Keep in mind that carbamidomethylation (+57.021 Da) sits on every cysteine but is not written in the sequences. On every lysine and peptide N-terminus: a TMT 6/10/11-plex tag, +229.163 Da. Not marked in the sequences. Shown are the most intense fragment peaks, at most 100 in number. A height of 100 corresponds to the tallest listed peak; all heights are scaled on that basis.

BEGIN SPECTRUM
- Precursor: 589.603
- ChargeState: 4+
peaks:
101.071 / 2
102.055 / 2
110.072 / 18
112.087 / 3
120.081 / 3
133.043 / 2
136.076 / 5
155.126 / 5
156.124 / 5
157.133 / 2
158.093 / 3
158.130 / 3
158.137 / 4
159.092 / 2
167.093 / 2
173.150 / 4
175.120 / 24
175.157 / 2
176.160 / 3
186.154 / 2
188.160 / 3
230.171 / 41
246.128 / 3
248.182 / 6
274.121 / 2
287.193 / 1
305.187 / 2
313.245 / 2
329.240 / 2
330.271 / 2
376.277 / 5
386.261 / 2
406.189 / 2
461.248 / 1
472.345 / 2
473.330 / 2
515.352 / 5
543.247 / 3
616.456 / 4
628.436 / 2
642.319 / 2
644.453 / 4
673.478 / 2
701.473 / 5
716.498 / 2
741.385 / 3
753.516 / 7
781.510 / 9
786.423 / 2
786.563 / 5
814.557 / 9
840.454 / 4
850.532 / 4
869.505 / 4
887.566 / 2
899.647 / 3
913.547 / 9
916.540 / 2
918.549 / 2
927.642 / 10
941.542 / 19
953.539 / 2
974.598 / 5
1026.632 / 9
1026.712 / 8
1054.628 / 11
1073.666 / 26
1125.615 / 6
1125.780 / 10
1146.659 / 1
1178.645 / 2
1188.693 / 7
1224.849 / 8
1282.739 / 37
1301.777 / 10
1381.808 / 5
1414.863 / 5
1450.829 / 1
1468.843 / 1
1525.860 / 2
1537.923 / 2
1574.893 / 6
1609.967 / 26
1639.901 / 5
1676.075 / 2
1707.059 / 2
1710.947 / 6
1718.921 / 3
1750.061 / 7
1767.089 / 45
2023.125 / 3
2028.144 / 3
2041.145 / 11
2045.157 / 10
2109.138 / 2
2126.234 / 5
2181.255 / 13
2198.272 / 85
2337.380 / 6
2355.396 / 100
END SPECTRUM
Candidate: GKHCILDVSGNAIKR (confident)
Modified residues: only the fixed ones; Cleavages seen: 13 of 14; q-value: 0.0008; Order taken from the database: I13-K14
Peak assignments: 110.072 [Imm-H], 112.087 [Imm-R-NH3], 133.043 [Imm-C(cam)], 158.093 [y1-NH3], 175.120 [y1], 230.171 [whole tag], 287.193 [b1], 515.352 [y2-NH3], 616.456 [a2], 628.436 [y3-NH3], 644.453 [b2], 716.498 [y4], 753.516 [a3], 781.510 [b3], 887.566 [y6], 913.547 [a4], 941.542 [b4], 974.598 [y7], 1026.632 [a5], 1054.628 [b5], 1073.666 [y8], 1188.693 [y9], 1282.739 [b7], 1301.777 [y10], 1381.808 [b8], 1414.863 [y11], 1450.829 [b9-H2O], 1468.843 [b9], 1525.860 [b10], 1574.893 [y12], 1639.901 [b11], 1710.947 [b12], 2355.396 [prec]

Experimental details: The analysed material came from Homo sapiens. Sample details: strain: iPSC line with NKX2-1 GFP and SFTPC tdTomato reporters; material: iPSC-derived alveolar epithelial type 2 cells; genotype: doxycycline-inducible KRAS G12D in AAVS1; extract: whole proteome; tmt mix: doxycycline vs vehicle. The enzyme used for digestion was trypsin. The measurements were made on Q Exactive HF-X. Charge deconvolution was applied to those fragments whose charge was readable.